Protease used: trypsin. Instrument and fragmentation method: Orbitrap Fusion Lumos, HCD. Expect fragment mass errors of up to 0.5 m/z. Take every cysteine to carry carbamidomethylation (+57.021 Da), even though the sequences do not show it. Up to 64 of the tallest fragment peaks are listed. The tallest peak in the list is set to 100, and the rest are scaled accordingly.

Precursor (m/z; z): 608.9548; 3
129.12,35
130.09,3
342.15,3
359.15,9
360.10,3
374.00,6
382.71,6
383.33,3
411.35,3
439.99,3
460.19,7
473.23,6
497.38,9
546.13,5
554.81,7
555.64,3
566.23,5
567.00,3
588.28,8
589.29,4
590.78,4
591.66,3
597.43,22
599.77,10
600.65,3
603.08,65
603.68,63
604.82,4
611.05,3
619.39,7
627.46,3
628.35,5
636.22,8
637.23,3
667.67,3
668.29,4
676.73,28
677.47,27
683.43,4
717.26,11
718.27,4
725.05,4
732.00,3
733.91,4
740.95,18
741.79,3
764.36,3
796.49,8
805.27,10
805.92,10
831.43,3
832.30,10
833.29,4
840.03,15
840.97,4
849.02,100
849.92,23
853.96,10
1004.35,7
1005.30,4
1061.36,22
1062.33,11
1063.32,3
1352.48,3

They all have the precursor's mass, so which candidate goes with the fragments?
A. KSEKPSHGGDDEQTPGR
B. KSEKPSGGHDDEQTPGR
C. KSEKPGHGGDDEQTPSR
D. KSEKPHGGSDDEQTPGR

Chosen: C (KSEKPGHGGDDEQTPSR). Ion types: b and y; matched: 7 for A, 7 for B, 25 for C and 12 for D.

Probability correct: 99%
Peaks accounted for:
- 359.15: y(3)
- 460.19: y(4)
- 588.28: y(5)
- 717.26: y(6)
- 832.30: y(7)
- 1004.35: y(9)
- 1061.36: y(10)
- 599.77: y(11)^2
- 628.35: y(12)^2
- 1352.48: y(13)
- 676.73: y(13)^2
- 740.95: y(14)^2
- 805.27: y(15)^2
- 849.02: y(16)^2
- 473.23: b(4)
- 764.36: b(7)
- 382.71: b(7)^2
- 411.35: b(8)^2
- 497.38: b(10)^2
- 554.81: b(11)^2
- 683.43: b(13)^2
- 733.91: b(14)^2
- 342.15: y(3)-17
- 590.78: y(11)-18^2
- 840.03: y(16)-18^2
- 603.08: p-18^3
- 360.10: y(3) iso1
- 589.29: y(5) iso1
- 718.27: y(6) iso1
- 833.29: y(7) iso1
- 1005.30: y(9) iso1
- 1062.33: y(10) iso1